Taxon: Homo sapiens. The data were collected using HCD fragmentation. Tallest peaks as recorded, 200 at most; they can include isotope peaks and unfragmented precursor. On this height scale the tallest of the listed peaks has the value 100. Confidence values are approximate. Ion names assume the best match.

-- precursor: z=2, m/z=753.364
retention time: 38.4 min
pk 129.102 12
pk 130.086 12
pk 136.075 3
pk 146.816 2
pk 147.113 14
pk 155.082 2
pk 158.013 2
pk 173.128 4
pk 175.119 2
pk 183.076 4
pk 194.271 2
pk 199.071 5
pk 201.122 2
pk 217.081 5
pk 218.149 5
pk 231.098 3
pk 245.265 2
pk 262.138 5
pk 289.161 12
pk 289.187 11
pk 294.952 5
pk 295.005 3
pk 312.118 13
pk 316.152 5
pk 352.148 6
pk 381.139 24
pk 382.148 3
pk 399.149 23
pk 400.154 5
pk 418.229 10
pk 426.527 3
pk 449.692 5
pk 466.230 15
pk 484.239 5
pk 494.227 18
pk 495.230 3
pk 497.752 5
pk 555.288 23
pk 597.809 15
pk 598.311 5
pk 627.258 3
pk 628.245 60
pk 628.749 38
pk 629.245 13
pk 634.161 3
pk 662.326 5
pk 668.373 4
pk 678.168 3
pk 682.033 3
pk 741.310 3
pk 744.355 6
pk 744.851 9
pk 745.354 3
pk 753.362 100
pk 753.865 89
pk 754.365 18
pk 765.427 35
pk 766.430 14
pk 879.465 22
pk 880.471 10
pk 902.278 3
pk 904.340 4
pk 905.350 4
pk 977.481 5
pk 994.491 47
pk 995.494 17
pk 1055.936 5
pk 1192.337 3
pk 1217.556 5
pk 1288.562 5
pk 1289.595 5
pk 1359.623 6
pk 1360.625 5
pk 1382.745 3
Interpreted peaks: p++ at 753.362, p++ iso1 at 753.865, y9 at 994.491, y7 at 765.427, b4-H2O at 381.139, y5 at 555.288, b4 at 399.149, y8 at 879.465, p++ iso2 at 754.365, b5-H2O at 494.227, y9 iso1 at 995.494, y11++ at 597.809, y1 at 147.113, y7 iso1 at 766.430, b3 at 312.118, y1-H2O at 129.102, y1-NH3 at 130.086, y3 at 289.187, y8 iso1 at 880.471, y4 at 418.229, p-NH3++ at 744.851, b13 at 1359.623, p-H2O++ at 744.355, y11++ iso1 at 598.311, b4 iso1 at 400.154, b12 at 1288.562, y2 at 218.149, y12++ at 662.326, internal-ES at 217.081, y9-NH3 at 977.481, internal-ES-H2O at 199.071, internal-SID at 316.152, y9++ at 497.752, b13 iso1 at 1360.625, b11 at 1217.556, y6 at 668.373, b2 at 183.076, b7 at 741.310, p-NH3++ iso1 at 745.354, b6 at 627.258, b5-H2O iso1 at 495.230, a2 at 155.082, y2-NH3 at 201.122
Top candidate: [Gln->pyro-Glu]-QAESIDNPLHEAAK
Reliability: confident
Matched intensity: 73%
Protein match: Osteoclast-stimulating factor 1 (OSTF1, Q92882)
Protein positions: 69-82
Protein's organism: Homo sapiens
Observed mass: 1504.713 Da
Order not shown by the fragments: Q1-A2